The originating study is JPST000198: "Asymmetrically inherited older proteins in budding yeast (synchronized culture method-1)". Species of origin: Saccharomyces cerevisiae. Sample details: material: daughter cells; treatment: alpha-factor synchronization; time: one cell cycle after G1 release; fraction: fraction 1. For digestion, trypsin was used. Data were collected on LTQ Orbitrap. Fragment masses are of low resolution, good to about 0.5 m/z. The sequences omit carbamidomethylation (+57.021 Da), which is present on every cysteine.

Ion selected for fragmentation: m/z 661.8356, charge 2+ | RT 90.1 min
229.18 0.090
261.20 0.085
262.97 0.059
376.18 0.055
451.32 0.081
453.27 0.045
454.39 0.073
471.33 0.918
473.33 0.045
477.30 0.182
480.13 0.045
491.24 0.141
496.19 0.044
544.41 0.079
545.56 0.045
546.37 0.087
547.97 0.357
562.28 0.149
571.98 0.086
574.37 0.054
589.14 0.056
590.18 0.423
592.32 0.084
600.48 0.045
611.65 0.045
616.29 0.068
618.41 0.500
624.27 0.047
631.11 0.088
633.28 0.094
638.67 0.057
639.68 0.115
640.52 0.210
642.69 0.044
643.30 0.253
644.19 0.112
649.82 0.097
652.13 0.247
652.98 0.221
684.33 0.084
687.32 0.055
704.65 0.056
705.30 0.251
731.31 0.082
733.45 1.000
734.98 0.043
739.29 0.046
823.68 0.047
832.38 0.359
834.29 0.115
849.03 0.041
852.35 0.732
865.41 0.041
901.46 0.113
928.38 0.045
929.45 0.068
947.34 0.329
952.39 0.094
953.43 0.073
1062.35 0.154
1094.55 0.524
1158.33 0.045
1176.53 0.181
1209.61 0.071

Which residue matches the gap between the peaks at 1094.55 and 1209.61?
That is a gap of 115.06, so it matches aspartate (D) (residue mass 115.03).

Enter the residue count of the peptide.
11 residues in total.

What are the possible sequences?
{"IDFDVDFPINK": 0.99}

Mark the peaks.
229.18 (b2), 261.20 (y2), 376.18 (b3), 453.27 (y4-18), 454.39 (y4-17), 471.33 (y4), 473.33 (b4-18), 491.24 (b4), 547.97 (y9^2+), 562.28 (a5), 590.18 (b5), 618.41 (y5), 687.32 (b6-18), 705.30 (b6), 733.45 (y6), 832.38 (y7), 834.29 (b7-18), 852.35 (b7), 929.45 (y8-18), 947.34 (y8), 1062.35 (b9), 1094.55 (y9), 1176.53 (b10), 1209.61 (y10)

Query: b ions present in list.
b2, b3, b4, b5, b6, b7, b9 and b10.

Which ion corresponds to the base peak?
The peak at m/z 733.45 is the ion y6, which here means the last 6 residues (DFPINK), charge 1+.